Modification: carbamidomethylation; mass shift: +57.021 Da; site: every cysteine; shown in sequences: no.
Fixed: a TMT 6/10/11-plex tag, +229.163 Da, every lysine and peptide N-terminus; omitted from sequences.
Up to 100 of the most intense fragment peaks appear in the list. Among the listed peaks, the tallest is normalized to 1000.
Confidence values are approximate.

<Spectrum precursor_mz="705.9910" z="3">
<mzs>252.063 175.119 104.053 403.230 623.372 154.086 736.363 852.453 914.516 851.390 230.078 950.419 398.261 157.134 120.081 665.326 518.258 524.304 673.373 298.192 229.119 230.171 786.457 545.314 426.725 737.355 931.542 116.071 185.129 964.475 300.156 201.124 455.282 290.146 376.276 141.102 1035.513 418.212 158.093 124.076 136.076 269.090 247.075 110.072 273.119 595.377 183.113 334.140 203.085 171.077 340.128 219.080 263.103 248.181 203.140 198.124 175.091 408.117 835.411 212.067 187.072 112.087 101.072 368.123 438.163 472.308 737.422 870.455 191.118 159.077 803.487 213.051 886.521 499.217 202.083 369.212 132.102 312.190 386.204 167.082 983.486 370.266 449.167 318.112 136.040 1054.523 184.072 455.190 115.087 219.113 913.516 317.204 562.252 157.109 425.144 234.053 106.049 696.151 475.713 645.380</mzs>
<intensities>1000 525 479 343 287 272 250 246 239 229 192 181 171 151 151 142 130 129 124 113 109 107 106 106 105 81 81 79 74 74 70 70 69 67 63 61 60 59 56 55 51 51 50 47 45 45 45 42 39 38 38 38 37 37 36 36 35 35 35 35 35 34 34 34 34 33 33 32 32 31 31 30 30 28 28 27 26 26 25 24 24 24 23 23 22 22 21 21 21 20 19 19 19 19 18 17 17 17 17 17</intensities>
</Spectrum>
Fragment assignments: y1 = 175.119, y2 = 290.146, y3 = 403.230, y4 = 518.258, y5 = 665.326, y6 = 736.363, y7 = 851.390, y8 = 964.475, y9 = 1035.513, b2 = 398.261, b3 = 455.282, b7 = 950.419, y1-H2O = 157.109, y1-NH3 = 158.093, y2-NH3 = 273.119, y3-NH3 = 386.204, b4-H3PO4 = 524.304, b5-H3PO4 = 623.372, b6-H3PO4 = 737.422, b8-H3PO4 = 983.486, b9-H3PO4 = 1054.523, a2 = 370.266, AL-CO internal = 157.134, DA-CO internal = 159.077, MA-CO internal = 175.091, AL internal = 185.129, DA internal = 187.072, AF-CO internal = 191.118, LD-CO internal = 201.124, ND-CO internal = 202.083, MA internal = 203.085, DM-CO internal = 219.080, AF internal = 219.113, LD internal = 229.119, ND internal = 230.078, DM internal = 247.075, FD internal = 263.103, ALD internal = 300.156, DMA internal = 318.112, DAF internal = 334.140, DAFD internal = 449.167, Imm-M = 104.053, Imm-R-NH3 = 112.087, Imm-F = 120.081, tag ion = 230.171, y6 M+1 = 737.355
Top candidate: PAGS[Phospho]VNDMALDAFDLDR [99%]
Chemical formula: C84[13C]4H140N22[15N]O33PS | Calculated mass: 2114.9547 Da | Mass error: -1.7 ppm | Share of listed intensity explained: 56% | Order not shown by the fragments: P1-A2, S4-D7

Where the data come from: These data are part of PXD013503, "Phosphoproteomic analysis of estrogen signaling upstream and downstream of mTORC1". The sample originates from Homo sapiens. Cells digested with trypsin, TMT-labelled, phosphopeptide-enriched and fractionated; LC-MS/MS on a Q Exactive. Measured on Q Exactive.